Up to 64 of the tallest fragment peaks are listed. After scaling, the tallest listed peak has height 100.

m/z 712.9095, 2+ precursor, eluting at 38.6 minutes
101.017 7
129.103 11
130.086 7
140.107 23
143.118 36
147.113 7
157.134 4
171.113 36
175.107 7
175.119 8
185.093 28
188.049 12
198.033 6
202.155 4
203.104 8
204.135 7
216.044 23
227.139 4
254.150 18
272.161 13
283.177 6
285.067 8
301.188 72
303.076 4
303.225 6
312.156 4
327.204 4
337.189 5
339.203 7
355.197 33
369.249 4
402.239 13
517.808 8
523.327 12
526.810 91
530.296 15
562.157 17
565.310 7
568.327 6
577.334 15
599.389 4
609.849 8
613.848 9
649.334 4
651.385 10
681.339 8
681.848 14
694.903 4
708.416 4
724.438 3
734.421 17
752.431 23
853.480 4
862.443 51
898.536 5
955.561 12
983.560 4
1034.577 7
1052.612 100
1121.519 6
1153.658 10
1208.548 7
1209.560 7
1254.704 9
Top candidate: AVTTPGK[Propionyl]K[Propionyl]GATPGK
Probability: 90%
PTMs: propionylation on K7 and propionylation on K8 | Chemical formula: C63H109N17O20 | Calculated monoisotopic mass: 1423.8035 Da | Mass error: +0.7 ppm | Matched intensity: 65% | Cleavages seen: 10 of 13 | Protein match: Nucleolin (NCL, P19338) | Protein positions: 103-116 | Species: Homo sapiens | Order taken from the database: A1-V2, G9-A10
Identified fragments:
129.103: y1-H2O
130.086: y1-NH3
143.118: a2
147.113: y1
171.113: b2
175.107: internal TT-CO
185.093: internal TT-H2O
203.104: internal TT
204.135: y2
254.150: b3-H2O
272.161: b3
283.177: y3-H2O
301.188: y3
339.203: internal PGK[Propionyl]
355.197: b4-H2O
369.249: internal K[Propionyl]K[Propionyl]
402.239: y4
517.808: y10-H2O++
523.327: internal PGK[Propionyl]K[Propionyl]
526.810: y10++
530.296: y6
568.327: y11-H2O++
577.334: y11++
651.385: internal PGK[Propionyl]K[Propionyl]GA
898.536: y8
955.561: y9
1052.612: y10
1153.658: y11
1254.704: y12

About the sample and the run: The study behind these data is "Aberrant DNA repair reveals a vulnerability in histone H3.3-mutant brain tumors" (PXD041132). Species sampled: Homo sapiens. The protein sample was treated with trypsin for digestion. Instrument: Q Exactive HF; fragmentation: HCD.